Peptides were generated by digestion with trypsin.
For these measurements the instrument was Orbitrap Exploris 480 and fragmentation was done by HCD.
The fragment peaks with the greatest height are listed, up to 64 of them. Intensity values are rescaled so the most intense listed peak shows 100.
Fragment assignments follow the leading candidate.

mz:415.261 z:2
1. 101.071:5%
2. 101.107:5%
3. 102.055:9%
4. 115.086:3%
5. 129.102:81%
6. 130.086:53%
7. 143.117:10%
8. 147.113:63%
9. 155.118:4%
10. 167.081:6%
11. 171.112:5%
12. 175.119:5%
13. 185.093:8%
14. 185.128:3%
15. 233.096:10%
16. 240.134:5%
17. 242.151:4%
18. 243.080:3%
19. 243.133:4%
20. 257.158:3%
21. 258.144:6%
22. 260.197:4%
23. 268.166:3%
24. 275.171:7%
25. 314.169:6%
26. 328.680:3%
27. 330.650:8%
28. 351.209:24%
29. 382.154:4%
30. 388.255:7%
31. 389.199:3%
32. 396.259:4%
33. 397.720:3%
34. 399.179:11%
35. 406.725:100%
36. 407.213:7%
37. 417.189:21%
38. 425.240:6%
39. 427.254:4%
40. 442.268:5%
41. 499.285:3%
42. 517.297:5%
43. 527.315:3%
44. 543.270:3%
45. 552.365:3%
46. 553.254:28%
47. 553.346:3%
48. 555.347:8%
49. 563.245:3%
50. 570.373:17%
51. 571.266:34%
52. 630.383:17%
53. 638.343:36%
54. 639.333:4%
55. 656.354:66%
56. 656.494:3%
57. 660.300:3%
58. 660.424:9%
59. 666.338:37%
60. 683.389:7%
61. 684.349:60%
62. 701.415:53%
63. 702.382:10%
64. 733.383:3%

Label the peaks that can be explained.
101.07 is Imm-Q, 101.11 is a1, 102.06 is Imm-E, 129.10 is y1-H2O, 130.09 is y1-NH3, 147.11 is y1, 258.14 is y2-NH3, 275.17 is y2, 314.17 is internal-ALE, 351.21 is y6^2, 388.26 is y3, 425.24 is b4-NH3, 427.25 is internal-ALEI, 442.27 is b4, 499.29 is y4-H2O, 517.30 is y4, 555.35 is b5, 630.38 is y5, 701.42 is y6

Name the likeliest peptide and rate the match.
KALEIQK - 0.99

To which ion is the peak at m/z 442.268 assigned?
That peak, m/z 442.268, is b4: the first 4 residues (KALE), charge 1+.